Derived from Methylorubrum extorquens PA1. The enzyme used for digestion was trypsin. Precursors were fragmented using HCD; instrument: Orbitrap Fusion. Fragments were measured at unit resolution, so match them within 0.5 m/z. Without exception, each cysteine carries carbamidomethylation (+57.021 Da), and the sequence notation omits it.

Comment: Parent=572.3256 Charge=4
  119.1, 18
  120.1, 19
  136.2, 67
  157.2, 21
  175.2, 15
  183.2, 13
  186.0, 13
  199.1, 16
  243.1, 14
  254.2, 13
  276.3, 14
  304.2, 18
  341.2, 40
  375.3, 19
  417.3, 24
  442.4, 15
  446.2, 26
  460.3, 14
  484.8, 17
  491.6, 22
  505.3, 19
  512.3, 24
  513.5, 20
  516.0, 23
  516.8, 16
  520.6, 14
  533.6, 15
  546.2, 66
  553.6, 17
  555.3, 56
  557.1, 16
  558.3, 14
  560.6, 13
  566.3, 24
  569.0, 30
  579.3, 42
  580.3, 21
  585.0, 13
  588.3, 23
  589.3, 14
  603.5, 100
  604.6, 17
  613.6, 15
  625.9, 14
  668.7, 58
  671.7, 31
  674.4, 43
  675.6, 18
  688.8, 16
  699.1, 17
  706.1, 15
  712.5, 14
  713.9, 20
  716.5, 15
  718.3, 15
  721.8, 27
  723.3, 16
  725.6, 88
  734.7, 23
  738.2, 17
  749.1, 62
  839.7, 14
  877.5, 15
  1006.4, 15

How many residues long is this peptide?
20 residues long.

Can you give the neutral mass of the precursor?
Neutral mass = 4 × (m/z − 1.00728) = 2285.273 Da.

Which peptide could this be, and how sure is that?
IRDKLVGILTPENYASVLER, confident, 99%

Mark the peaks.
- 136.2: Imm-Y
- 157.2: y1-H2O
- 175.2: y1
- 304.2: y2
- 417.3: y3
- 555.3: b10^2+
- 603.5: y5
- 604.6: y5 isotope
- 668.7: b12^2+
- 674.4: y6
- 675.6: y6 isotope
- 725.6: b6 or b13^2+

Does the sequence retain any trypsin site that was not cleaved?
Count: 2. Location: after R2 and K4.